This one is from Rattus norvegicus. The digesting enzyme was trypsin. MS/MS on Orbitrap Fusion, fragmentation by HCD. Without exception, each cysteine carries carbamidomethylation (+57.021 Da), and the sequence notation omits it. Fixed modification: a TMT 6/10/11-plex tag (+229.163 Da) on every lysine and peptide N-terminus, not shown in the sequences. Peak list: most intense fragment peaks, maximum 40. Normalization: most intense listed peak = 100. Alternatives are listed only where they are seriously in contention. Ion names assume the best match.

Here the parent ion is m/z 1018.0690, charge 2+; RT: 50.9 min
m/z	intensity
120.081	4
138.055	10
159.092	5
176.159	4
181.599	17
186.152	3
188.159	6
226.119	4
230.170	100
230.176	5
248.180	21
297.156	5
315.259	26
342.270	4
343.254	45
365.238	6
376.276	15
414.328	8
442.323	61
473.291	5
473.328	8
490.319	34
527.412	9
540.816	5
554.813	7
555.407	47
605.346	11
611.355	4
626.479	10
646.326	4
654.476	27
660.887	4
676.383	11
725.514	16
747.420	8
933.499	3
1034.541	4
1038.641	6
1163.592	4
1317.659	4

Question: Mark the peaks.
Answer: 159.092 = imm(W), 230.170 = whole tag, 315.259 = a1, 343.254 = b1, 376.276 = y1, 414.328 = a2, 442.323 = b2, 473.291 = y2-NH3, 490.319 = y2, 527.412 = a3, 555.407 = b3, 605.346 = y3, 626.479 = a4, 654.476 = b4, 676.383 = y4, 725.514 = b5, 747.420 = y5, 933.499 = y6, 1034.541 = y7, 1038.641 = b8-CH4SO, 1163.592 = y8, 1317.659 = y10-CH4SO

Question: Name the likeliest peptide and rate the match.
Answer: IVLVAM[Oxidation]ETWAADNK
Probability correct: 0.99

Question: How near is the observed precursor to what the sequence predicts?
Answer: theoretical_mz=1018.0685; error=+0.4 ppm.

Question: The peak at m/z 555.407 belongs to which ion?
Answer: m/z 555.407 = b3; the first 3 residues (IVL), charge 1+.